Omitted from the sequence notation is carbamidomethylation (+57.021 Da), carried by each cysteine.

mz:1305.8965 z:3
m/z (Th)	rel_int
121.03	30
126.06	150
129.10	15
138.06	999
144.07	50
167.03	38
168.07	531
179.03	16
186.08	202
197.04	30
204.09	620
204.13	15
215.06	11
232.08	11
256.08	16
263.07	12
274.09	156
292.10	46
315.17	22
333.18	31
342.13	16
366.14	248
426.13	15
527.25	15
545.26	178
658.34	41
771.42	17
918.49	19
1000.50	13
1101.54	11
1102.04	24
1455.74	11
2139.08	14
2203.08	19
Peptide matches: not identified
Observed mass: 3914.668 Da

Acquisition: Digest: trypsin. Which instrument and fragmentation? Q Exactive and HCD.